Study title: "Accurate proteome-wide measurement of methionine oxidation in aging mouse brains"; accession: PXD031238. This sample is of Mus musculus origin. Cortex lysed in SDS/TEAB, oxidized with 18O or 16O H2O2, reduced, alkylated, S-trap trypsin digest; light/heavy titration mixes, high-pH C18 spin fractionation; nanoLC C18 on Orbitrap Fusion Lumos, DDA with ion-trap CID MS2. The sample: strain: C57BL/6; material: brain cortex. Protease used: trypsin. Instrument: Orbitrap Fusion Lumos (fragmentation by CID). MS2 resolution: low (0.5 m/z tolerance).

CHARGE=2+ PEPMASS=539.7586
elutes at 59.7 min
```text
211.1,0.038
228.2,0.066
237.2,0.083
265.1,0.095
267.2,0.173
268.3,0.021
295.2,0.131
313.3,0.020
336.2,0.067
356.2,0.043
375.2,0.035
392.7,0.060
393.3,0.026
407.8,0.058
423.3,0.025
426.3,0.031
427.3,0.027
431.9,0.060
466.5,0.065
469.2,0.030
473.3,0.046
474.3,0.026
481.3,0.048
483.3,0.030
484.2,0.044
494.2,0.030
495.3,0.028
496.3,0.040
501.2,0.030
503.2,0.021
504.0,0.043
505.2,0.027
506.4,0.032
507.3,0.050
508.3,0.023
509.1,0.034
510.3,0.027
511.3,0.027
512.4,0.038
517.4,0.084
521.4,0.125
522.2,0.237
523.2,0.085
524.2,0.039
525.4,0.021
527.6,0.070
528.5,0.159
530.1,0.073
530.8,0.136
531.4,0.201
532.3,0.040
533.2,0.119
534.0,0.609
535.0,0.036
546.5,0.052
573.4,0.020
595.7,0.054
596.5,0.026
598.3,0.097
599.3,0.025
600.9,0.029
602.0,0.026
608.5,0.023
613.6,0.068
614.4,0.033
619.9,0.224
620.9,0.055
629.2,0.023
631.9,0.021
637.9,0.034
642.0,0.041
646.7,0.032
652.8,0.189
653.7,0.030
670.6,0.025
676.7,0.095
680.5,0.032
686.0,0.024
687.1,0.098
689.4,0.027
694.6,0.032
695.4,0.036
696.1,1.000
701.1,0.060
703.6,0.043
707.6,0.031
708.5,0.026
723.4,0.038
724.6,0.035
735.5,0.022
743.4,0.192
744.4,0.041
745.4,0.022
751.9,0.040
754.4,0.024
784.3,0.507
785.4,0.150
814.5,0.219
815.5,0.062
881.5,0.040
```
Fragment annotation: 356.2 y3 +SLH; 484.2 y4 +Q; 598.3 y5 +N; 784.3 y6 +W; 295.2 b2 +FF; 481.3 b3 +W; 723.4 b5 +NQ; 267.2 a2; 530.8 precursor-H2O++; 599.3 y5 M+1; 785.4 y6 M+1
Best candidate: FFWNQSLH
Confidence: high, 95%
Molecular formula: C53H67N13O12; Mass error: -0.5 ppm; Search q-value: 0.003; Protein match: Synaptojanin-1 (Synj1, Q8CHC4); Location: 158-165; Termini: one end was not made by the enzyme; Stretches of unproven order: S6-H8